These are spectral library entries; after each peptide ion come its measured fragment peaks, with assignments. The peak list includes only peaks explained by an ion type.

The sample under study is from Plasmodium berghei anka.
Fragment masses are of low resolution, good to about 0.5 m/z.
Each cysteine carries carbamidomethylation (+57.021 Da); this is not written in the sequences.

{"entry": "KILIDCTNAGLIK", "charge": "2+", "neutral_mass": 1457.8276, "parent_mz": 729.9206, "mz_values": [129.12,147.14,224.18,242.19,260.17,327.20,337.29,355.21,373.12,430.24,468.37,501.24,583.29,615.27,876.39,958.40,991.43,1086.49,1104.51,1105.45,1199.54,1217.59,1218.54,1330.69], "intensity_values": [1000,282,116,177,185,164,110,115,73,179,119,121,72,109,218,114,597,221,463,72,202,730,88,142], "label": ["y1-H2O","y1","b2-H2O","b2","y2","a3","b3-H2O","b3","y3","y4","b4","y5","b5","y6","y8","b8","y9","b10","y10","y10 13C","b11","y11","y11 13C","y12"]}
Reliability: high, 99%

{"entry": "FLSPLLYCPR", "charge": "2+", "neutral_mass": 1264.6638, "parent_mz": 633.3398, "mz_values": [157.12,175.14,233.14,255.09,261.11,272.22,330.12,348.11,411.23,415.15,432.15,459.80,503.14,595.21,596.28,708.20,709.28,821.32,822.28,918.31,919.34,1005.36,1006.34,1118.39], "intensity_values": [123,60,759,101,388,123,61,141,85,81,146,357,54,625,111,842,219,419,125,1000,350,914,345,55], "label": ["y1-H2O","y1","a2","y2-NH3","b2","y2","b3-H2O","b3","y6²⁺","y3-NH3","y3","y7²⁺","y8²⁺","y4","y4 13C","y5","y5 13C","y6","y6 13C","y7","y7 13C","y8","y8 13C","y9"]}
Reliability: high, 99%